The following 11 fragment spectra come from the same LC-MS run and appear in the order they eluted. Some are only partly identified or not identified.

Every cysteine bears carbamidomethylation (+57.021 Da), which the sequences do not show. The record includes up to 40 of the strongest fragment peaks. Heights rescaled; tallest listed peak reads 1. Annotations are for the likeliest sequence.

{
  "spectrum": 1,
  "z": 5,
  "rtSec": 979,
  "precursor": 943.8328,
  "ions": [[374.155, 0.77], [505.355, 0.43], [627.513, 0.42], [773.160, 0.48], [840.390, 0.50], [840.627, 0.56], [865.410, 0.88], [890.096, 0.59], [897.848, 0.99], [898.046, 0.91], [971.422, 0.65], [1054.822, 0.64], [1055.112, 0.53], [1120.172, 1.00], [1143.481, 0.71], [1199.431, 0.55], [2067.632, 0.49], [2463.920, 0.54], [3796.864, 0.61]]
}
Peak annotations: no ion series assigned
Leading candidate: unidentified

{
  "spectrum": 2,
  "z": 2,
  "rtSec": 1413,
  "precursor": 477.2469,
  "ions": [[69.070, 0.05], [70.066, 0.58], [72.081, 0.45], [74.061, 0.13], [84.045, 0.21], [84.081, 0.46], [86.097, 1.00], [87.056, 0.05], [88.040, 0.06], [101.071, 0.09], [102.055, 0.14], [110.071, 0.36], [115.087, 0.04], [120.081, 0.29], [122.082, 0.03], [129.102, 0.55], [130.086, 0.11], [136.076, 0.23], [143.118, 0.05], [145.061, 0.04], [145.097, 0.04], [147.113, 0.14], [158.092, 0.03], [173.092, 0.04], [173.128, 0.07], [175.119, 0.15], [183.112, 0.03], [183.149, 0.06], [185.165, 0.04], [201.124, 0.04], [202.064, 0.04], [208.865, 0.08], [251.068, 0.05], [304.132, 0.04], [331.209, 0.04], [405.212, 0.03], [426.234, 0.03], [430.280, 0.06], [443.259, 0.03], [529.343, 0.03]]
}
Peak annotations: no ion series assigned
Leading candidate: unassigned

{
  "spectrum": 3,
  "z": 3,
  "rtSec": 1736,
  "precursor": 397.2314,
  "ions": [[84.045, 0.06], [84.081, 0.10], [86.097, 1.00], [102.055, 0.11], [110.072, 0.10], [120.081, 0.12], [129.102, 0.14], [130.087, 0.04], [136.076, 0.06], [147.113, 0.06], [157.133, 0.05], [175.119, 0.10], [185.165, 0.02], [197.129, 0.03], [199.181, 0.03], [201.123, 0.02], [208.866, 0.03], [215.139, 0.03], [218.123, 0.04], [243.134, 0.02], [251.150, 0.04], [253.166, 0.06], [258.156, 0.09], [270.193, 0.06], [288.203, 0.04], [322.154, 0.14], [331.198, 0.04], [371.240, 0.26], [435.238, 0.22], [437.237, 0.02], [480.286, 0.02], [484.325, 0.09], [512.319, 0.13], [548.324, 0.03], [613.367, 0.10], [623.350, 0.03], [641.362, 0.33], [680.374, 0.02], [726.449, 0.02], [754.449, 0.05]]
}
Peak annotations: no ion series assigned
Leading candidate: no reliable match

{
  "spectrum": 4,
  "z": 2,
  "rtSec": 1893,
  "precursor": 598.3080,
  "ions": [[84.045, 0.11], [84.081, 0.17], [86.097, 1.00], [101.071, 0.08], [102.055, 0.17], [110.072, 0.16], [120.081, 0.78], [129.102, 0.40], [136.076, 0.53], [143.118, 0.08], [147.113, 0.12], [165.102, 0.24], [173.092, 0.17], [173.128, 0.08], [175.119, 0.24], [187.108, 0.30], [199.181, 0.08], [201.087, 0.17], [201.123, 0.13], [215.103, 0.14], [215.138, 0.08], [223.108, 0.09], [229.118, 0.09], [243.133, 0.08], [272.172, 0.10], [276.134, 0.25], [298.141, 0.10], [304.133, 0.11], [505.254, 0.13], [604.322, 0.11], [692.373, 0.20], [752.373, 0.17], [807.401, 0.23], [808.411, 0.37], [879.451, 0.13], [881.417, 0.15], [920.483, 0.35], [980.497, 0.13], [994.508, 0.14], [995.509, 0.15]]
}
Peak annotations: 86.097 immonium L/I, 120.081 immonium F, 136.076 immonium Y, 920.483 y8+, 276.134 b2+, 175.119 y1+, 807.401 y7+, 692.373 y6+, 201.123 internal ID-CO, 84.045 immonium Q-NH3, 272.172 y2+, 229.118 internal ID, 101.071 immonium Q
Leading candidate: FQIDGSYIPR
Conf.: 0.80

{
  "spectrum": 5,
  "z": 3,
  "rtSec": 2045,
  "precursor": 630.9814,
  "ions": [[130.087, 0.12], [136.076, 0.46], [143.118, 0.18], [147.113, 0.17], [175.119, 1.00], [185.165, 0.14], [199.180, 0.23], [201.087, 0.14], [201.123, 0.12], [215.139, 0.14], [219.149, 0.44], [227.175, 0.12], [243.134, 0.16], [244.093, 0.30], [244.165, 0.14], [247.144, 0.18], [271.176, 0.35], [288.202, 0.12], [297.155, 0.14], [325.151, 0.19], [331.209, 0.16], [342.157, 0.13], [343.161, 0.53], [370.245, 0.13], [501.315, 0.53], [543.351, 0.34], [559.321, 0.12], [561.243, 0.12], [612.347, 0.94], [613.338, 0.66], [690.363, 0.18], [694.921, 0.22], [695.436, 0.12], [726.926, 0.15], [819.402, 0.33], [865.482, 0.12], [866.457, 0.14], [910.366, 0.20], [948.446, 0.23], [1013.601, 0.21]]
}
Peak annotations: 136.076 immonium Y, 199.180 a2+, 247.144 y4++, 147.113 y1+, 130.087 y1-NH3+, 227.175 b2+
Leading candidate: ILYFESEKDMAAFAQK
Conf.: 0.25

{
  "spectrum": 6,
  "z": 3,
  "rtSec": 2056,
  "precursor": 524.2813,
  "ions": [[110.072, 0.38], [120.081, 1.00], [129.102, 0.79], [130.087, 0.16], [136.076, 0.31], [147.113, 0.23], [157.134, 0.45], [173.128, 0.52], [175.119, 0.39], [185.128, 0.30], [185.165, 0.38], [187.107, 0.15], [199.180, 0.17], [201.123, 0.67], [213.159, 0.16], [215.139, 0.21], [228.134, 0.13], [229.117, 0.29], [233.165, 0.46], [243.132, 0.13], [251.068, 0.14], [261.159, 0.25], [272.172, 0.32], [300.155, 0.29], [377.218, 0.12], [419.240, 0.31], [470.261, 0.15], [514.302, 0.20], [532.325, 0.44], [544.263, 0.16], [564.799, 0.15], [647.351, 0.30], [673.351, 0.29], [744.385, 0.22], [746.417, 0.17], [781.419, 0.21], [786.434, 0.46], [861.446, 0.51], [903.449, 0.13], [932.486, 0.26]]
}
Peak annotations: 120.081 immonium F, 201.123 b2+, 173.128 a2+, 175.119 y1+, 110.072 immonium H, 564.799 y9++
Leading candidate: SLLEHDQFDLVVR
Conf.: 0.35

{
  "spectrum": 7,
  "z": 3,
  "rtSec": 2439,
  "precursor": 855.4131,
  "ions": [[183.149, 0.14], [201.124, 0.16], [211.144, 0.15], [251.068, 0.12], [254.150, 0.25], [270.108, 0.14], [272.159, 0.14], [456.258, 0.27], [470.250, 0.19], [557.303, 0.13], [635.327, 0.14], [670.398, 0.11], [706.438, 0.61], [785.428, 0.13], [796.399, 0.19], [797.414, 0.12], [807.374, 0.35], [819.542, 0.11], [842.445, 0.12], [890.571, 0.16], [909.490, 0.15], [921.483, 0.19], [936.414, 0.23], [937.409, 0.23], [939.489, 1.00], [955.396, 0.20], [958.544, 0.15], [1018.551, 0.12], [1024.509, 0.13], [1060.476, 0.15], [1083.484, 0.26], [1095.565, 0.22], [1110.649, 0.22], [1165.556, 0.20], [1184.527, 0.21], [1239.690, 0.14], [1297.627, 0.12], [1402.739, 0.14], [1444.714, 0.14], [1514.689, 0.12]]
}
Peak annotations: 201.124 y2-NH3+, 272.159 y3-NH3+
Leading candidate: NSIDAEDTTEKLAQSYAQYFAAK
Conf.: 0.25

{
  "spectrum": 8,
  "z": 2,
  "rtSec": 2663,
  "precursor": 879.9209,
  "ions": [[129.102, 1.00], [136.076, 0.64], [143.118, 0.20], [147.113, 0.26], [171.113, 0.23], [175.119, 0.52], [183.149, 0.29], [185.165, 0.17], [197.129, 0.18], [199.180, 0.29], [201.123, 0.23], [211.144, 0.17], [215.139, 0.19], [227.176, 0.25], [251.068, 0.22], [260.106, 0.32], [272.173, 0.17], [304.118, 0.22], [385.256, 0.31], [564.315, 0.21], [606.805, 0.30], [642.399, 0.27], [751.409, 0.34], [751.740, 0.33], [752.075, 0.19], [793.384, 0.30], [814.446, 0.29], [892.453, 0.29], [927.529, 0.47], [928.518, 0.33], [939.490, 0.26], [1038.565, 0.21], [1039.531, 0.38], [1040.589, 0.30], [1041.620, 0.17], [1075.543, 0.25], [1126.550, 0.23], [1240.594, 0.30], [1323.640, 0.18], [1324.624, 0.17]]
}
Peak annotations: no ion series assigned
Leading candidate: no reliable match

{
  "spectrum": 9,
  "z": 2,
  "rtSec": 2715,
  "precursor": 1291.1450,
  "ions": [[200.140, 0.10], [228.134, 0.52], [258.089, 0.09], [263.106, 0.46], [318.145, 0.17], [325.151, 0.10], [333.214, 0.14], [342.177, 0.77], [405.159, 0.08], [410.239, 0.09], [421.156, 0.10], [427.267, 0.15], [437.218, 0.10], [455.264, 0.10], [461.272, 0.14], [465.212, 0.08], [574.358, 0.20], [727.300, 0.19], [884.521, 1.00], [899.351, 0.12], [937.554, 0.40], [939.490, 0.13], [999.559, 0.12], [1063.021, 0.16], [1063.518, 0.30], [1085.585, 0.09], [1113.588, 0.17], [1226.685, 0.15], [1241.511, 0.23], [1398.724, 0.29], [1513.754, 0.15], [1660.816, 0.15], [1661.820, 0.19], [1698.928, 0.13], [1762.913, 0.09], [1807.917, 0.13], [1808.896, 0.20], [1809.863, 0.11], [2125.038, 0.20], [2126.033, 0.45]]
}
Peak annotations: no ion series assigned
Leading candidate: unassigned

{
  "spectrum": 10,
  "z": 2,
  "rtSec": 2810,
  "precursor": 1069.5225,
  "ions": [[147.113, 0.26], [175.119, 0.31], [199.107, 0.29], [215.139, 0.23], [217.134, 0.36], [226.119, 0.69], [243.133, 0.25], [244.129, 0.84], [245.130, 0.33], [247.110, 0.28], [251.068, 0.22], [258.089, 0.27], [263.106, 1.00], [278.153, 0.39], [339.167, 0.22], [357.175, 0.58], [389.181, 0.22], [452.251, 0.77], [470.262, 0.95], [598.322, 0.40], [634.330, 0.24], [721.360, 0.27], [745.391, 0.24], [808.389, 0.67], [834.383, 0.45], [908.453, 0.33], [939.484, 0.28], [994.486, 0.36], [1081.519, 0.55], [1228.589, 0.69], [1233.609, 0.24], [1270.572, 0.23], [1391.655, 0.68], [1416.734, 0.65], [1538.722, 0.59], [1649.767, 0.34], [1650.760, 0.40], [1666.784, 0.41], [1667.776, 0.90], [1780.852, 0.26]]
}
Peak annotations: 1667.776 y15+, 834.383 y15++, 1650.760 y15-NH3+, 1649.767 y15-H2O+, 175.119 y1+
Leading candidate: IIPFPTEDEESGSIMLGFR
Conf.: 0.45

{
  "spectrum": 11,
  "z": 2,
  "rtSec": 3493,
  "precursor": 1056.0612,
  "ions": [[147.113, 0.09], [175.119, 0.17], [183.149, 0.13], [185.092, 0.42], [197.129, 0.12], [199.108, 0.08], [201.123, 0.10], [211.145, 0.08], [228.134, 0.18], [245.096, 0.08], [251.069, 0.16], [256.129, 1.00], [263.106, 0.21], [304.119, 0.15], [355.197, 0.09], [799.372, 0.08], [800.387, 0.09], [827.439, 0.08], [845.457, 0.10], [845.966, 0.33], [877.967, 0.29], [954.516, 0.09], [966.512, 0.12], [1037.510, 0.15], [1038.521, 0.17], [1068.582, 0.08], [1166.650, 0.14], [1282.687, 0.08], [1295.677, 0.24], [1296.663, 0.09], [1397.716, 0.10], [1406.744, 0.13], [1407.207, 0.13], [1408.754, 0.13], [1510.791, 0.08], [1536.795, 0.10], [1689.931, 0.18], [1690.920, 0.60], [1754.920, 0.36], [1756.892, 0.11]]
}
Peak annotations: no ion series assigned
Leading candidate: unidentified

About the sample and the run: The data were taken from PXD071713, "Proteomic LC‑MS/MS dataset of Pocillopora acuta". Material from Pocillopora acuta was analysed. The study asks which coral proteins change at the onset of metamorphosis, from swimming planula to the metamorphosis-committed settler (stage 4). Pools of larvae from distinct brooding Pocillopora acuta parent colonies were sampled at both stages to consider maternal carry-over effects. Experimental condition: material: whole larvae (pool of 10); time: planula larva. enzyme=trypsin. Instrument = Q Exactive HF; fragmentation = HCD.